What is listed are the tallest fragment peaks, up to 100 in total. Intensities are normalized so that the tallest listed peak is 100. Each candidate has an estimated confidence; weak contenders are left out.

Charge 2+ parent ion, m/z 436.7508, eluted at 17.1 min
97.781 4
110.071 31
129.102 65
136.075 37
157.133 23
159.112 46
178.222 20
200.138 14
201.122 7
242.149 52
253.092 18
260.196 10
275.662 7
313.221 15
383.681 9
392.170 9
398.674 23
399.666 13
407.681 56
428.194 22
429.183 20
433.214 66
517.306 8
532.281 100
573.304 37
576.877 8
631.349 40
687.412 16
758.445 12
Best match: AGLVVGNSR, probability 90%
Mods: none | Formula: C36H65N13O12 | Calculated monoisotopic mass: 871.4876 Da | Explained intensity: 33% | Backbone bonds with an ion: 3 of 8 | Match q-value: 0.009 | Neutral mass: 871.487 Da | Order not fixed by the main ion series: A1-L3, G6-R9
Peak assignments:
mz,ion
532.281,y5
433.214,y4
242.149,b3
631.349,y6

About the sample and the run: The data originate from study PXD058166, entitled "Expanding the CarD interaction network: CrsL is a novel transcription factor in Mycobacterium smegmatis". Sample species: Mycolicibacterium smegmatis. The sample: material: cells; genotype: wild type (untagged); time: stationary phase (24 h); medium: Middlebrook 7H9 with 0.2% glycerol and 0.05% Tween 80; extract: anti-FLAG immunoprecipitation eluate. Digestion protease: trypsin. Fragmentation was carried out by HCD, with Orbitrap Fusion Lumos as the instrument.